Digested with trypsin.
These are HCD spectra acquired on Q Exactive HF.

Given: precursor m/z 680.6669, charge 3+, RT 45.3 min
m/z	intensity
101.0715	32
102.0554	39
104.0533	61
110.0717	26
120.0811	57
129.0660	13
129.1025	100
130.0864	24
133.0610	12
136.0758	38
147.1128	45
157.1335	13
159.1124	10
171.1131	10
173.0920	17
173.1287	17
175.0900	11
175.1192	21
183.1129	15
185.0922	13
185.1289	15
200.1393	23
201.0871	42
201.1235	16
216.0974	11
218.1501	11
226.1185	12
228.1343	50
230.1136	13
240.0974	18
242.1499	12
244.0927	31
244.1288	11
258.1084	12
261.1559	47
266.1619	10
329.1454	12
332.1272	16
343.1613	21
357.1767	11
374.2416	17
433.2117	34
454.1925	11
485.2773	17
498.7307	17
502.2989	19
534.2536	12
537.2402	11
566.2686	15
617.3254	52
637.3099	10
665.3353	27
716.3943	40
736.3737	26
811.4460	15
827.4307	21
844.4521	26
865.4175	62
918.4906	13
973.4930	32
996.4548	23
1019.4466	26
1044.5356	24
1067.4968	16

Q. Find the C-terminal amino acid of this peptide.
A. Residue: lysine (K).

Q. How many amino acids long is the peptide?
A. 18 amino acid residues.

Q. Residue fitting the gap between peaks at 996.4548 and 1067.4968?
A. A difference of 71.0420 is observed; it matches alanine (A), residue mass 71.0371.

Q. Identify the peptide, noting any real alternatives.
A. KHNDAVAEMAEQVDQLNK [99%]

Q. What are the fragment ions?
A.
y1-H2O 129.1025
b8 865.4175
immonium M 104.0533
y5 617.3254
int QV 228.1343
y2 261.1559
y1 147.1128
int AE 201.0871
y6 716.3943
immonium E 102.0554
b8²⁺ 433.2117
y8 973.4930
immonium Q 101.0715
int DQ 244.0927
b6 665.3353
b7 736.3737
immonium H 110.0717
y7 844.4521
y1-NH3 130.0864
y9 1044.5356
b9 996.4548
int QV-CO 200.1393
int QVD 343.1613
y7-NH3 827.4307
y4 502.2989
int EQ-H2O 240.0974
b9²⁺ 498.7307
y3 374.2416
y4-NH3 485.2773
int AE-CO 173.0920
b10 1067.4968
int AEM 332.1272
b5 566.2686
int EQ-CO 230.1136
int AEQ 329.1454
int EQ 258.1084
b10²⁺ 534.2536
int QL 242.1499
int DQ-CO 216.0974
int EQV 357.1767
y2-NH3 244.1288
b2 266.1619
int AV 171.1131

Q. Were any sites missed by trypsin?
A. 1, C-terminal to K1.

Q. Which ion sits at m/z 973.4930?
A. m/z 973.4930, ion y8, the last 8 residues (EQVDQLNK), charge 1+.

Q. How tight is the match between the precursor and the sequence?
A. m/z (calc) = 680.6653; error = +2.3 ppm.

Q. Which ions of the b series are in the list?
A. b2, b5, b6, b7, b8, b9 and b10.